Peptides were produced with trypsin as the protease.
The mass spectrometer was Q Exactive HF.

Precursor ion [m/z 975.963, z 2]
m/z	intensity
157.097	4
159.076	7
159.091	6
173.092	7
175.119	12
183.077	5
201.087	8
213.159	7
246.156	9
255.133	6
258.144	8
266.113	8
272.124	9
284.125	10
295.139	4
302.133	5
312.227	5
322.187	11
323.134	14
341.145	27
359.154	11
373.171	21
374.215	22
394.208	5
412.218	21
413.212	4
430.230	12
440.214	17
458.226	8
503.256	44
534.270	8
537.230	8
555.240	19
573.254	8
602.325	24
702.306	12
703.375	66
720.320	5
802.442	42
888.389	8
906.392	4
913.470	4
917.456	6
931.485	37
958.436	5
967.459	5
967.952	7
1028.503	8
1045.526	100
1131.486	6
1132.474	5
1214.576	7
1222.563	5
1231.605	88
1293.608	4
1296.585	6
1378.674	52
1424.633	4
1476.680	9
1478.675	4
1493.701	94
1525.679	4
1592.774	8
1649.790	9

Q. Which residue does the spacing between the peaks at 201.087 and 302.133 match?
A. A gap of 101.046 fits threonine (T), residue mass 101.048.

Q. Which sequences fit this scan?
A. EATGVDFWNEVTVEQAR
Estimated confidence: secure

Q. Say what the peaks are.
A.
| m/z | ion |
|---|---|
| 1045.526 | y9 |
| 1493.701 | y12 |
| 1231.605 | y10 |
| 703.375 | y6 |
| 1378.674 | y11 |
| 503.256 | y4 |
| 802.442 | y7 |
| 931.485 | y8 |
| 341.145 | b4-H2O |
| 602.325 | y5 |
| 374.215 | y3 |
| 373.171 | int(TGVD) |
| 555.240 | b6-H2O |
| 440.214 | b5-H2O |
| 175.119 | y1 |
| 430.230 | a5 |
| 702.306 | b7-H2O |
| 359.154 | b4 |
| 284.125 | b3-H2O |
| 272.124 | int(GVD) |
| 1476.680 | y12-NH3 |
| 246.156 | y2 |
| 1649.790 | y14 |
| 458.226 | b5 |
| 201.087 | b2 |
| 888.389 | b8-H2O |
| 258.144 | int(TGV) |
| 1592.774 | y13 |
| 573.254 | b6 |
| 1028.503 | y9-NH3 |
| 1214.576 | y10-NH3 |
| 159.076 | int(TG) |
| 173.092 | a2 |
| 159.091 | immonium W |
| 302.133 | b3 |
| 183.077 | b2-H2O |
| 720.320 | b7 |
| 913.470 | y8-H2O |
| 906.392 | b8 |
| 157.097 | int(GV) |